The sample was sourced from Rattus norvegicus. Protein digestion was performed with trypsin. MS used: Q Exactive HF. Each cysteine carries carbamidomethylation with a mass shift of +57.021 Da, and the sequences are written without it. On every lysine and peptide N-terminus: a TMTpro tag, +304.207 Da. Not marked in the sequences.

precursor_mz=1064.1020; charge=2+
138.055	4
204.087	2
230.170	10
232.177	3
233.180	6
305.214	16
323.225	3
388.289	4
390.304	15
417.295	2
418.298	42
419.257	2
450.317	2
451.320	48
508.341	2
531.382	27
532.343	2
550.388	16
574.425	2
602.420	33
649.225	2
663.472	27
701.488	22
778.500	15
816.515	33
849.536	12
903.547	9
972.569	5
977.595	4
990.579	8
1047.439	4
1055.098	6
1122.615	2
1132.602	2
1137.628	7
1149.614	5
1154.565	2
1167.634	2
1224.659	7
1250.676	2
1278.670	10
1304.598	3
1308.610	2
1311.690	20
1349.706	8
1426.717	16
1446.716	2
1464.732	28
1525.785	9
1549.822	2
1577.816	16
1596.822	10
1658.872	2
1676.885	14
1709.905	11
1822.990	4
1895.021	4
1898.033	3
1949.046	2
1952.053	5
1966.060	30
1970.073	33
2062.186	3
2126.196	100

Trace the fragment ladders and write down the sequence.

Precursor m/z 1064.1020, charge 2+, neutral mass 2126.189 Da.

Starting from water plus a proton (19.018), the y series reads from the C-terminus:
y1 451.320: +432.302 = K(+304.21)
y2 550.388: +99.068 = V
y3 663.472: +113.084 = L/I
y4 778.500: +115.028 = D
y5 849.536: +71.036 = A
y6 977.595: +128.059 = Q
y7 1137.628: +160.033 = C(+57.02)
y8 1224.659: +87.031 = S
y9 1311.690: +87.031 = S
y10 1426.717: +115.027 = D
y11 1525.785: +99.068 = V
y12 1596.822: +71.037 = A
y13 1709.905: +113.083 = L/I
Last y -> MH+ (whole peptide): 417.29 = L/I with the terminal +304.21

b ions, from the N-terminus, starting at a proton (1.007):
b1 418.298: +417.291 = L/I with the terminal +304.21
b2 531.382: +113.084 = L/I
b3 602.420: +71.038 = A
b4 701.488: +99.068 = V
b5 816.515: +115.027 = D
b6 903.547: +87.032 = S
b7 990.579: +87.032 = S
b9 1278.670: +288.091 = a gap (could be C(+57.02) + Q, in either order)
b10 1349.706: +71.036 = A
b11 1464.732: +115.026 = D
b12 1577.816: +113.084 = L/I
b13 1676.885: +99.069 = V
Step from the last b ion to MH+ less water: 432.30 = K(+304.21)

For the matched peptide, ILAVDSSCQADLVK, the calculated mass is 2126.190 Da. Caveat: nothing in these steps tells L from I.

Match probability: 99%
Identified fragments: tag ion = 305.21, a1 = 390.30, b1 = 418.30, y1 = 451.32, b2 = 531.38, y2 = 550.39, a3 = 574.43, b3 = 602.42, y3 = 663.47, b4 = 701.49, y4 = 778.50, b5 = 816.52, y5 = 849.54, b6 = 903.55, b7-H2O = 972.57, y6 = 977.60, b7 = 990.58, precursor-H2O++ = 1055.10, b8-H2O = 1132.60, y7 = 1137.63, y8 = 1224.66, a9 = 1250.68, b9 = 1278.67, y9 = 1311.69, b10 = 1349.71, y10 = 1426.72, b11-H2O = 1446.72, b11 = 1464.73, y11 = 1525.79, a12 = 1549.82, b12 = 1577.82, y12 = 1596.82, b13-H2O = 1658.87, b13 = 1676.89, y13 = 1709.91